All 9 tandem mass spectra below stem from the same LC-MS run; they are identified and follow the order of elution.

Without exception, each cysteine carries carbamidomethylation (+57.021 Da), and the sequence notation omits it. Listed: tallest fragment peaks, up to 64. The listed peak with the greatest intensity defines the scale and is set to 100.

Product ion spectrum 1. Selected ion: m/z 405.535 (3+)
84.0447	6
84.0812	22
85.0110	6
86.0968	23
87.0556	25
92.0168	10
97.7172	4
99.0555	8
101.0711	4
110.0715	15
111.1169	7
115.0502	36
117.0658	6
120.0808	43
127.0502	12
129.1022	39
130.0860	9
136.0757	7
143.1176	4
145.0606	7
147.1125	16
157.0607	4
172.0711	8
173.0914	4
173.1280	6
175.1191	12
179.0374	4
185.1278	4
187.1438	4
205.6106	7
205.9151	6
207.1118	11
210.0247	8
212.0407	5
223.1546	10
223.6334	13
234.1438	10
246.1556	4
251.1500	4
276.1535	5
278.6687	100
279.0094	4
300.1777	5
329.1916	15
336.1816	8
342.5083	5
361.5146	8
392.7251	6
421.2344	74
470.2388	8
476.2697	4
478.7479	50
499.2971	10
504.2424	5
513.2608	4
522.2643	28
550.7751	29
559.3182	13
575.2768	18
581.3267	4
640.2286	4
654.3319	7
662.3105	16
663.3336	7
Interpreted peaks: 278.6687 = y5(2+); 421.2344 = y8(2+); 478.7479 = y9(2+); 115.0502 = b2; 550.7751 = y11(2+); 522.2643 = y10(2+); 87.0556 = a2; 86.0968 = imm L/I; 329.1916 = y3; 175.1191 = y1; 127.0502 = internal-GS-18; 336.1816 = y6(2+); 470.2388 = y9-17(2+); 172.0711 = b3; 654.3319 = y6-17; 145.0606 = internal-GS; 117.0658 = internal-GS-28; 392.7251 = y7(2+); 513.2608 = y10-18(2+)
Interpretation: GGGSN(+0.98)GLDARPGR
Posterior probability: 99%
Other contenders: nothing close
Explained intensity: 53%; Protein: U1 small nuclear ribonucleoprotein 70 kDa (snRNP-U1-70K, P17133); Position in protein: 237-249; Measured neutral mass: 1213.583 Da

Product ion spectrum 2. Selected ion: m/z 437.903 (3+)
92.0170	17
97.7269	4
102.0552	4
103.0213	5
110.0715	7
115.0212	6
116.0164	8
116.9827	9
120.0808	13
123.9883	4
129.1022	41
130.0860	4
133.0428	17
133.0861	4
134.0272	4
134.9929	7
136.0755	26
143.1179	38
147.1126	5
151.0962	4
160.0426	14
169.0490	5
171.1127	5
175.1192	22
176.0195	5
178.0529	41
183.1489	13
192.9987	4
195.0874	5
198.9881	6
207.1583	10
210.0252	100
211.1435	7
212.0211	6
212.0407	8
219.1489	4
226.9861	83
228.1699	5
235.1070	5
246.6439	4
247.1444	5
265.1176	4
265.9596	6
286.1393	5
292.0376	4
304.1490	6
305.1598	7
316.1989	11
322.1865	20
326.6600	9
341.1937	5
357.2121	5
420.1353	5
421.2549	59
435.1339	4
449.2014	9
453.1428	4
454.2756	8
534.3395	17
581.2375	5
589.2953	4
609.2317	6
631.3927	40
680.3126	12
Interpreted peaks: 421.2549 = y3; 631.3927 = y5; 136.0755 = imm Y; 175.1192 = y1; 322.1865 = y2; 133.0428 = imm C(cam); 534.3395 = y4; 120.0808 = imm F; 680.3126 = b5; 316.1989 = y5(2+); 211.1435 = b2-17; 305.1598 = y2-17; 581.2375 = internal-KEYC; 228.1699 = b2; 357.2121 = b3; 453.1428 = internal-EYC; 102.0552 = imm E; 435.1339 = internal-EYC-18
Interpretation: VKEYCPLVFR picked at isotope +1
Posterior probability: 99%
Other contenders: nothing close
Explained intensity: 33%; Protein: Phosphatidylinositol 5-phosphate 4-kinase, isoform A (PIP4K, Q8SXX1); Position in protein: 88-97; Measured neutral mass: 1310.687 Da (M+1 peak)

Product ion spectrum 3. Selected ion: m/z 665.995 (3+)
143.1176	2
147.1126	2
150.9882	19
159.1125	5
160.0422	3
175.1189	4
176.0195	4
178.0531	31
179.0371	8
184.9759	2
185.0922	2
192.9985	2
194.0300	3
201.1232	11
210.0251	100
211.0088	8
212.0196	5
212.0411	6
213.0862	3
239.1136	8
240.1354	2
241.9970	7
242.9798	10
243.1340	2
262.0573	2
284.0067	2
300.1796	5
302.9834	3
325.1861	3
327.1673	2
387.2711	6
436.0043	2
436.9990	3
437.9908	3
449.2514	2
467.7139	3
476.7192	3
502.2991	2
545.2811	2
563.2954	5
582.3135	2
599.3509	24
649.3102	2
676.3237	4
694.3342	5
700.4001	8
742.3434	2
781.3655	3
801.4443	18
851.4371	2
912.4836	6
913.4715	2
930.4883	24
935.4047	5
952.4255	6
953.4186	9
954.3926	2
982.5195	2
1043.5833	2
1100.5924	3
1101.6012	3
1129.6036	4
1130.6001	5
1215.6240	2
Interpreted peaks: 930.4883 = y8; 599.3509 = y5; 801.4443 = y7; 953.4186 = b9; 700.4001 = y6; 239.1136 = b2; 387.2711 = y3; 912.4836 = y8-18; 563.2954 = b5; 300.1796 = y5(2+); 694.3342 = b6; 935.4047 = b9-18; 175.1189 = y1; 676.3237 = b6-18; 1101.6012 = y10 13C; 325.1861 = internal-PLN; 1100.5924 = y10; 781.3655 = b7; 502.2991 = y4; 449.2514 = b4; 913.4715 = y8-17; 545.2811 = b5-18; 1215.6240 = y11
Interpretation: HTPLNMSN(+0.98)GIETTPDLVR
Posterior probability: 98%
Other contenders: nothing close
Explained intensity: 35%; Measured neutral mass: 1994.963 Da

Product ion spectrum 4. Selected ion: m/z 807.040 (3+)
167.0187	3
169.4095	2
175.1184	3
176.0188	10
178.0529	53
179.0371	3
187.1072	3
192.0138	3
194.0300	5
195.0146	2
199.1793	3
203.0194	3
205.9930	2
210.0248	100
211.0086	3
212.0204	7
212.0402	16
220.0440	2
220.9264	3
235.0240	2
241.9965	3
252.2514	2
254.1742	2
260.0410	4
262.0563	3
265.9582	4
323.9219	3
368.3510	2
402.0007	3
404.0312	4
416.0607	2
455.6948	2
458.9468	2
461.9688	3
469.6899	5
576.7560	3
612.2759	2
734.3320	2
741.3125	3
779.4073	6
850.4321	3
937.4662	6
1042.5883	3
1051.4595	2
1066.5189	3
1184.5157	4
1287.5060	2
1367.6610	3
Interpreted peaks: 779.4073 = y6; 937.4662 = y8; 469.6899 = b8(2+); 850.4321 = y7; 576.7560 = b10(2+); 1066.5189 = y9; 175.1184 = y1; 741.3125 = b13(2+); 1367.6610 = y12; 1051.4595 = b9; 612.2759 = b11(2+)
Interpretation: FDQHSGEHLTAEESAAEYLQR picked at isotope +1
Posterior probability: 90%
Other contenders: nothing close
Explained intensity: 12%; Measured neutral mass: 2418.098 Da (M+1 peak)

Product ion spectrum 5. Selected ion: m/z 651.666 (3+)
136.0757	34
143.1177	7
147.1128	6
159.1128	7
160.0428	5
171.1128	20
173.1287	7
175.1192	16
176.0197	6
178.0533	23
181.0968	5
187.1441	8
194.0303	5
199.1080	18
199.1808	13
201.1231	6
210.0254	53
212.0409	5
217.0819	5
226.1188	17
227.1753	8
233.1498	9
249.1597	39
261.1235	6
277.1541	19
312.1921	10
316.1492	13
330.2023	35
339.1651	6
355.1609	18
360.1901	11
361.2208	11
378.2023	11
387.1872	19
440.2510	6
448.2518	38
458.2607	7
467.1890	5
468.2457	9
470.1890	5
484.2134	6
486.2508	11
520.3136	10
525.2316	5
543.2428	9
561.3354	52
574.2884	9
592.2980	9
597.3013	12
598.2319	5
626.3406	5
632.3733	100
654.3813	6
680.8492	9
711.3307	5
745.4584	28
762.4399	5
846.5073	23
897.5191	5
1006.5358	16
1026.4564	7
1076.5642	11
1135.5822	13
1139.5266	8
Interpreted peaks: 632.3733 = y6; 561.3354 = y5; 249.1597 = a2; 448.2518 = y4; 136.0757 = imm Y; 745.4584 = y7; 846.5073 = y8; 277.1541 = b2; 355.1609 = internal-PQE; 226.1188 = internal-PQ; 175.1192 = y1; 1006.5358 = y9; 1135.5822 = y10; 316.1492 = internal-TVD; 378.2023 = b3; 360.1901 = b3-18; 361.2208 = y3; 680.8492 = y12(2+); 592.2980 = b5; 574.2884 = b5-18; 173.1287 = internal-TV-28; 201.1231 = internal-TV; 470.1890 = internal-DPQE
Interpretation: LYTVDPQECTIALSSVR picked at isotope +1
Posterior probability: 99%
Other contenders: nothing close
Explained intensity: 55%; Protein: Trailer hitch, isoform H (tral, M9PF20); Position in protein: 26-42; Measured neutral mass: 1951.976 Da (M+1 peak)

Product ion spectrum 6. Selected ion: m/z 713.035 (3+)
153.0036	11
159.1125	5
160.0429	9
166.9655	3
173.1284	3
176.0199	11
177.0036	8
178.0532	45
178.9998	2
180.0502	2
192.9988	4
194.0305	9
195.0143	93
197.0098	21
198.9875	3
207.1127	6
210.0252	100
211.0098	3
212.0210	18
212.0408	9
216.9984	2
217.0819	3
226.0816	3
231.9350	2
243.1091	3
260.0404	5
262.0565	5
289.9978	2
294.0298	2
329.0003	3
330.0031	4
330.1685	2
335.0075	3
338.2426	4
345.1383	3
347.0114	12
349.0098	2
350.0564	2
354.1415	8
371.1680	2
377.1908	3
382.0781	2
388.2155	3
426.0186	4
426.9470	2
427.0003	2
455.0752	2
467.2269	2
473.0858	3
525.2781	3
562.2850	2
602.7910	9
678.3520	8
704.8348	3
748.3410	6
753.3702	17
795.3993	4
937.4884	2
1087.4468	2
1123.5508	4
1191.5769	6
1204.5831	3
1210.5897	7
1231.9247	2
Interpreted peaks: 753.3702 = y7; 354.1415 = b3-17; 1210.5897 = y12; 795.3993 = b7-18; 1123.5508 = y11; 388.2155 = y4; 525.2781 = y5; 226.0816 = b2-17; 377.1908 = y7(2+); 243.1091 = b2; 937.4884 = y9; 467.2269 = b4-17; 562.2850 = y11(2+); 371.1680 = b3
Interpretation: QNQILESISGEAIPMHGPSK picked at isotope +1
Posterior probability: 90%
Other contenders: nothing close
Explained intensity: 12%; Protein: Protein cup (cup, Q9VMA3); Position in protein: 210-229; Measured neutral mass: 2136.083 Da (M+1 peak)

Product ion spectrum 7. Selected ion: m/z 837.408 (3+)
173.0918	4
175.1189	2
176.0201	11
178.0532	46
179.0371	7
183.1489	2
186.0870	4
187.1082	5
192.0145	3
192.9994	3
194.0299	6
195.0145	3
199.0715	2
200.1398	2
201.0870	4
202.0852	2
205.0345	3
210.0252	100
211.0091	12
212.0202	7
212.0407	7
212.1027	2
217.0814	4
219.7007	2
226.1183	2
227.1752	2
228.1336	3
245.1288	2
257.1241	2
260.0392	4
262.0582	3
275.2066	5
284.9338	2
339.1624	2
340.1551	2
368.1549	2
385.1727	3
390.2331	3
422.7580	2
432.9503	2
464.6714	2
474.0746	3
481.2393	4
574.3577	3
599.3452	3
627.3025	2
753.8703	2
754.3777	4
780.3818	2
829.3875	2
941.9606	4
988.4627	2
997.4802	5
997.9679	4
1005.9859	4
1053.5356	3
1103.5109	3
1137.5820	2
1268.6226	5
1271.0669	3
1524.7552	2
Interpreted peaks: 187.1082 = y3-17(2+); 275.2066 = y2; 1268.6226 = y11; 997.4802 = y17-17(2+); 481.2393 = b5-18; 201.0870 = b2; 1005.9859 = y17(2+); 941.9606 = y16(2+); 754.3777 = y13-18(2+) 13C; 173.0918 = a2; 1053.5356 = y9; 574.3577 = y5; 390.2331 = y3; 1524.7552 = y13; 368.1549 = b4-18; 627.3025 = b6; 753.8703 = y13-18(2+)
Interpretation: EAANLQNMLQQSQGQYMALDKK picked at isotope +1
Posterior probability: 90%
Other contenders: nothing close
Explained intensity: 18%; Measured neutral mass: 2509.202 Da (M+1 peak)

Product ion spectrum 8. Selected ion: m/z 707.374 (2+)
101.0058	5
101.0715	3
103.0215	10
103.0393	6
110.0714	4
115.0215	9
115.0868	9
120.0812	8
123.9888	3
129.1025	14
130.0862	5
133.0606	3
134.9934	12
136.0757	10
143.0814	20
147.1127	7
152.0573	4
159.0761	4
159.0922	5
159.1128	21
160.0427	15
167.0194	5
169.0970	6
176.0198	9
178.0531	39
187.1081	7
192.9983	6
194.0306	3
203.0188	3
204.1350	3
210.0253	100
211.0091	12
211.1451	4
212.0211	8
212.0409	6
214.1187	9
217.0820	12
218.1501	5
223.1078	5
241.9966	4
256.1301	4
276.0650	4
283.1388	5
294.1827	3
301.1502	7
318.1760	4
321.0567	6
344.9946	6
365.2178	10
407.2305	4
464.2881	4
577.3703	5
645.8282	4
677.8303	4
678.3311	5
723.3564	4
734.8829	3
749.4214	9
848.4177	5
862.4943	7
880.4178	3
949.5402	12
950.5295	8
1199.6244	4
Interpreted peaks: 143.0814 = b2; 129.1025 = y1-18; 949.5402 = y9; 365.2178 = y3; 136.0757 = imm Y; 749.4214 = y7; 115.0868 = a2; 214.1187 = b3; 120.0812 = imm F; 147.1127 = y1; 301.1502 = b4; 862.4943 = y8; 218.1501 = y2; 283.1388 = b4-18; 130.0862 = y1-17; 577.3703 = y5; 464.2881 = y4; 1199.6244 = y11
Interpretation: AAASYSIGDLVFAK picked at isotope +1
Posterior probability: 99%
Other contenders: nothing close
Explained intensity: 27%; Protein: JIL-1 anchoring and stabilizing protein, isoform A (Jasper, Q9VAA9); Position in protein: 6-19; Measured neutral mass: 1412.733 Da (M+1 peak)

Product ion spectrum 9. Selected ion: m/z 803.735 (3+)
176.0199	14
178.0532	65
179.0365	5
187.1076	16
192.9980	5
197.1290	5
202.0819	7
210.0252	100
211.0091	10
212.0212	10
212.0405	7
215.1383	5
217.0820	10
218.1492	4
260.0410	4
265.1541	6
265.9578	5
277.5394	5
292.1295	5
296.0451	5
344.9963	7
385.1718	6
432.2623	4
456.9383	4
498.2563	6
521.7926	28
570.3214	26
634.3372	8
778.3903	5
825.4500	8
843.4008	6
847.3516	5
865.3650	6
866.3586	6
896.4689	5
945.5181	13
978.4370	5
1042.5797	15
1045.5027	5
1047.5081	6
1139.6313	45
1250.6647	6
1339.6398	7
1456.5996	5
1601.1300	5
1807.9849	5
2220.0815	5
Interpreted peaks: 1139.6313 = y11; 521.7926 = y10(2+); 570.3214 = y11(2+); 1042.5797 = y10; 945.5181 = y9; 634.3372 = y6; 1250.6647 = y12-17; 865.3650 = b8; 265.1541 = y5-18(2+); 847.3516 = b8-18; 215.1383 = a2; 978.4370 = b9; 218.1492 = y2
Interpretation: EIGYDGTELYQPPPTLSESLAK picked at isotope +1
Posterior probability: 90%
Other contenders: nothing close
Explained intensity: 32%; Protein: Mediator of RNA polymerase II transcription subunit 17 (MED17, Q9VEC1); Position in protein: 19-40; Measured neutral mass: 2408.183 Da (M+1 peak)

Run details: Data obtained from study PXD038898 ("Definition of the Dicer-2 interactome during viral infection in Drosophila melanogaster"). The material is from Drosophila melanogaster. The proteins underwent trypsin digestion. What were the spectra measured on? Q Exactive.